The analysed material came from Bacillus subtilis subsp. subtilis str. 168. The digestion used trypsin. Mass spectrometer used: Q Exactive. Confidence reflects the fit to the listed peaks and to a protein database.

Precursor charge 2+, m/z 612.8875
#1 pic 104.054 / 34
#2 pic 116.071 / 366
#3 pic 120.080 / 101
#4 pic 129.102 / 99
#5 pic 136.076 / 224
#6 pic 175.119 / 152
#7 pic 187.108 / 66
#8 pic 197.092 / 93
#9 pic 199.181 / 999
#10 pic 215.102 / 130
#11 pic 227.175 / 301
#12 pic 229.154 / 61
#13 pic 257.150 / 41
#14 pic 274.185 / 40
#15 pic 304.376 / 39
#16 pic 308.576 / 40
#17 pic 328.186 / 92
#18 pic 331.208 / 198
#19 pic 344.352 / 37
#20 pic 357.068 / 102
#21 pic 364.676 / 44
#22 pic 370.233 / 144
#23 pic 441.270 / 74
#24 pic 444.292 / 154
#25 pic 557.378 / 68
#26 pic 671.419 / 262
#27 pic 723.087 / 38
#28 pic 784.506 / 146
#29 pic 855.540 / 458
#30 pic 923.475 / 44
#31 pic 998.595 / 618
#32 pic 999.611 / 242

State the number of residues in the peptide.
11 amino acid residues.

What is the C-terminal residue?
Arginine (R)

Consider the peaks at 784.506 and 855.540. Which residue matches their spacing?
The peaks are 71.034 apart, matching alanine (A) with residue mass 71.037.

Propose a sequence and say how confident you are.
1. LIE[Methyl]ALNLIGVR 90%

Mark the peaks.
{"y1": 175.119, "y2": 274.185, "y3": 331.208, "y4": 444.292, "y5": 557.378, "y6": 671.419, "y7": 784.506, "y8": 855.540, "y9": 998.595, "b2": 227.175, "b3": 370.233, "b4": 441.270, "a2": 199.181, "E[Methyl]A-28 internal": 187.108, "E[Methyl]A-18 internal": 197.092, "E[Methyl]A internal": 215.102, "IE[Methyl]-28 internal": 229.154, "IE[Methyl] internal": 257.150, "IE[Methyl]A internal": 328.186}

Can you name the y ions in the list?
y1, y2, y3, y4, y5, y6, y7, y8 and y9.